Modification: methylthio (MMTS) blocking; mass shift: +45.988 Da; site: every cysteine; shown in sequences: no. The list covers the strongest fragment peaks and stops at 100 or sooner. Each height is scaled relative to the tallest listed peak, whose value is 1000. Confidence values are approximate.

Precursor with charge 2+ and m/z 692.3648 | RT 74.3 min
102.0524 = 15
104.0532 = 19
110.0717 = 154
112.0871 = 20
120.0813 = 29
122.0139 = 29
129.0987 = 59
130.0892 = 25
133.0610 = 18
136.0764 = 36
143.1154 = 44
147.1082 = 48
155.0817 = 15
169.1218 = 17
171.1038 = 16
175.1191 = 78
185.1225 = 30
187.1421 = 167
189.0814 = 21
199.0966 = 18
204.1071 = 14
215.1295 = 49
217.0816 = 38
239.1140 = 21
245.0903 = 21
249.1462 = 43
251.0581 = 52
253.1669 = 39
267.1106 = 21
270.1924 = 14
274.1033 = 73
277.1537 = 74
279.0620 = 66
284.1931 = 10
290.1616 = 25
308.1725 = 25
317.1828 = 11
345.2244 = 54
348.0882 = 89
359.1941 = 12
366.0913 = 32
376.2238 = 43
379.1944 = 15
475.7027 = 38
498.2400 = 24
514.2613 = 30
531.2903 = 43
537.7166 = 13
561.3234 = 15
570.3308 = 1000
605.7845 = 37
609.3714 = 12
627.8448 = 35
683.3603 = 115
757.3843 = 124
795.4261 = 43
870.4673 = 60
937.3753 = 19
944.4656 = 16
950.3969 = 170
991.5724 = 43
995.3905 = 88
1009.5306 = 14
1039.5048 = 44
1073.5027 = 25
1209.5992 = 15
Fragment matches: 175.1191 [y1+ +R] | 345.2244 [y3+ +LG] | 531.2903 [y5+ +GE] | 757.3843 [y7+ +PE] | 379.1944 [y7++] | 870.4673 [y8+ +L] | 570.3308 [y10++ +LR] | 627.8448 [y11++ +D] | 514.2613 [b4+] | 1039.5048 [b9+] | 1209.5992 [b11+ +LG] | 561.3234 [y10-H2O++] | 217.0816 [a2+] | 683.3603 [parent-H2O++] | 270.1924 [int LR] | 112.0871 [imm. R-NH3]
Possible peptides:
1. EDLRLPEGELGR	99%
Modifications: none
Chemical formula: C58H98N18O21
Explained intensity: 46%
Bonds covered: 7 of 11
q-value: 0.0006
Observed mass: 1382.715 Da
Residues the ladder does not order: L3-R4, P6-E7, G8-E9, L10-G11

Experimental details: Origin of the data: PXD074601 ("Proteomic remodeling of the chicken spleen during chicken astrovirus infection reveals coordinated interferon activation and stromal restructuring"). Organism(s): Gallus gallus. The study asks how chicken astrovirus infection, linked to white chick syndrome, changes the spleen proteome. Twenty-one-day-old specific-pathogen-free White Leghorn chickens were orally infected with the virus or given PBS, and spleens taken 4 days later were compared by label-free quantitative proteomics and integrated with earlier RNA-seq data. Sample conditions: strain: specific-pathogen-free White Leghorn; material: spleen; time: 4 days post-infection. Proteolysis: trypsin. For these measurements the instrument was Q Exactive.